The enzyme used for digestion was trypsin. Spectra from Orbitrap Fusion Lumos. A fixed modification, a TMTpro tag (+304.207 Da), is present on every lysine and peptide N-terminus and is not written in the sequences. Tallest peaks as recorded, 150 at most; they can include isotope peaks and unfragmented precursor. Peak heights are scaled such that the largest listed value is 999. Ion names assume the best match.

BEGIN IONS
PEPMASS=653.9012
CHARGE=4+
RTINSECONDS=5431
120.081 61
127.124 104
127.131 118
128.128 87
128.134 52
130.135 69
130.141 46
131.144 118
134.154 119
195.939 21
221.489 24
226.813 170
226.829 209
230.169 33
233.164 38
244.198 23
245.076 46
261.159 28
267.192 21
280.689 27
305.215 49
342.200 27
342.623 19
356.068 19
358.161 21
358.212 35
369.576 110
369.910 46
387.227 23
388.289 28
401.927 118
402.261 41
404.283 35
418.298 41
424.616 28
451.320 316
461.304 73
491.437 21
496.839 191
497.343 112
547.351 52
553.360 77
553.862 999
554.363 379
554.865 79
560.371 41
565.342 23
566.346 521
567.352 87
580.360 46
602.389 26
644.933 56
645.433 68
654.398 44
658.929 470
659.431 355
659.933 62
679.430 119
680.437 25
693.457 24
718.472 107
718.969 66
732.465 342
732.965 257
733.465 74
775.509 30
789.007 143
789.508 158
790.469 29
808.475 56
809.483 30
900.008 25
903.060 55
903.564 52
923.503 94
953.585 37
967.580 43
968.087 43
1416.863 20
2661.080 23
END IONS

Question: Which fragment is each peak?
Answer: {"451.320": "y1", "566.346": "y2", "679.430": "y3", "808.475": "y4", "923.503": "y5", "404.283": "b1", "461.304": "b2", "560.371": "b3", "496.839": "b4++", "553.862": "b5++", "602.389": "b6++", "658.929": "b7++", "732.465": "b8++", "789.007": "b9++", "903.060": "b11++", "967.580": "b12++", "790.469": "y4-H2O", "233.164": "LF-CO internal", "245.076": "DE internal", "261.159": "LF internal", "342.200": "LLD internal", "358.161": "LDE internal", "358.212": "PLF internal", "547.351": "KN internal", "120.081": "imm F", "305.215": "whole tag", "127.124": "reporter ion", "127.131": "reporter ion", "128.128": "reporter ion", "128.134": "reporter ion", "130.135": "reporter ion", "130.141": "reporter ion", "131.144": "reporter ion", "134.154": "reporter ion", "497.343": "b4++ iso1", "554.363": "b5++ iso1", "554.865": "b5++ iso2", "567.352": "y2 iso1", "659.431": "b7++ iso1", "659.933": "b7++ iso2", "680.437": "y3 iso1", "732.965": "b8++ iso1", "733.465": "b8++ iso2", "789.508": "b9++ iso1", "809.483": "y4 iso1", "903.564": "b11++ iso1", "968.087": "b12++ iso1"}

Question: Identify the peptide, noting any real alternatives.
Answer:
#1 VGVKNPLFLLDEIDK - firm

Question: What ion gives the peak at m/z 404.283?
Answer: Peak m/z 404.283 -> b1: the first residue (V), charge 1+.

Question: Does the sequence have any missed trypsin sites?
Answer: Cleavage was missed after K4, for a total of 1.